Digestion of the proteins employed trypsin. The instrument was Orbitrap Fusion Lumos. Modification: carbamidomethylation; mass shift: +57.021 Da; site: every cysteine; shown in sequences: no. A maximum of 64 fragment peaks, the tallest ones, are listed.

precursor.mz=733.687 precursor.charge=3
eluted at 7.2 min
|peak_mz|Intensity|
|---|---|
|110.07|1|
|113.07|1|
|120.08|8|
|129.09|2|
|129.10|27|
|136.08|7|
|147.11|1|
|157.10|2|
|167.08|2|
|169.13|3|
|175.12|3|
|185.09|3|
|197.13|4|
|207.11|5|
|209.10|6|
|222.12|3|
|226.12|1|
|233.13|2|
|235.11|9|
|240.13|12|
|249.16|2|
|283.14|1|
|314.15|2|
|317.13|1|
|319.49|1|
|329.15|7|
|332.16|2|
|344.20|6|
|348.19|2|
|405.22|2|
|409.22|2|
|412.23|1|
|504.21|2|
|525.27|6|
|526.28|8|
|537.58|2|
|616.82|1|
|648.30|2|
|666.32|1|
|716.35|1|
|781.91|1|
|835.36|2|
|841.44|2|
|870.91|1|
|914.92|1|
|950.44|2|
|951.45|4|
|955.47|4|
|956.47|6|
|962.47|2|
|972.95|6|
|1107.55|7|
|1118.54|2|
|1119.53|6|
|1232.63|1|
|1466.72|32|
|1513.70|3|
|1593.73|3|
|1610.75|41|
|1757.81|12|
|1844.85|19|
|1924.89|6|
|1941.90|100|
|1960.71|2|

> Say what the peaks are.
175.12 (y1 +R); 409.22 (y3 +SF); 666.32 (y5 +QE); 951.45 (y8 +PST); 1107.55 (y9 +R); 1513.70 (y12 +YQD); 1610.75 (y13 +P); 1757.81 (y14 +F); 1844.85 (y15 +S); 1941.90 (y16 +P); 1593.73 (y13-17); 1924.89 (y16-17); 240.13 (b2-18); 157.10 (internal PS-28); 167.08 (internal PS-18); 185.09 (internal PS); 207.11 (internal SF-28); 235.11 (internal SF); 314.15 (internal PSF-18); 332.16 (internal PSF); 120.08 (Imm-F); 136.08 (Imm-Y)

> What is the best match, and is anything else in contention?
EKPSFPYQDRPSTQESFR (confident, 99%)

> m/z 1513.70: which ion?
What appears at m/z 1513.70 is y12, namely the last 12 residues (YQDRPSTQESFR), charge 1+.

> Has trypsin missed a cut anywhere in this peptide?
No.

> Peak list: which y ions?
y1, y3, y5, y8, y9, y12, y13, y14, y15 and y16.